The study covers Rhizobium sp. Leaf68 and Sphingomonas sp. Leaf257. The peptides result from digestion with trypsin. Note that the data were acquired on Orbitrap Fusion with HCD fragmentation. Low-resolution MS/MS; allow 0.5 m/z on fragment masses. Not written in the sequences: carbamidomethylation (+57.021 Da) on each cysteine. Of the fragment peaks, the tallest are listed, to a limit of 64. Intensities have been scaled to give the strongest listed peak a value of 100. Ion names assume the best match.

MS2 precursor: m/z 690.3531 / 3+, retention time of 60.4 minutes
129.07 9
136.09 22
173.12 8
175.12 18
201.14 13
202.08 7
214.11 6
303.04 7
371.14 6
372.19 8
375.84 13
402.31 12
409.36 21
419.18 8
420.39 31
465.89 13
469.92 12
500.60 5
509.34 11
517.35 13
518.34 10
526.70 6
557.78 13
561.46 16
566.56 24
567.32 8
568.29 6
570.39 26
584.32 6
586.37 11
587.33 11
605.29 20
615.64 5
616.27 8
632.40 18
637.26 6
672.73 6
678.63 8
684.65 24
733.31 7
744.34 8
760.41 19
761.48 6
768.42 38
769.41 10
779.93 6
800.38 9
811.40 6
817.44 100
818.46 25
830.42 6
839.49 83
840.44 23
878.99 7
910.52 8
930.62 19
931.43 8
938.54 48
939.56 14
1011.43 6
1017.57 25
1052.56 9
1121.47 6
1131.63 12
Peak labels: 175.12 y1 +R; 402.31 y3 +VK; 517.35 y4 +D; 632.40 y5 +D; 760.41 y6 +Q; 817.44 y7 +G; 409.36 y7++; 930.62 y8 +L; 465.89 y8++; 1017.57 y9 +S; 509.34 y9++; 1131.63 y10 +N; 566.56 y10++; 419.18 b3 +RFD; 605.29 b5 +VS; 768.42 b6 +Y; 839.49 b7 +A; 420.39 b7++; 938.54 b8 +V; 469.92 b8++; 1052.56 b9 +N; 526.70 b9++; 570.39 b10++ +S; 800.38 y7-NH3; 587.33 b5-H2O; 561.46 b10-H2O++; 129.07 a1; 811.40 a7; 910.52 a8; 684.65 precursor-H2O+++; 136.09 imm(Y); 761.48 y6 M+1; 769.41 b6 M+1; 818.46 y7 M+1; 840.44 b7 M+1; 931.43 y8 M+1; 939.56 b8 M+1
Match: RFDVSYAVNSLGQDDVKR [99%]
PTMs: none | Precursor mass error: +1.8 ppm | Matched intensity: 79% | Bond coverage: 13 of 17 | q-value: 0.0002 | Order taken from the database: R1-D3, V4-S5, V16-K17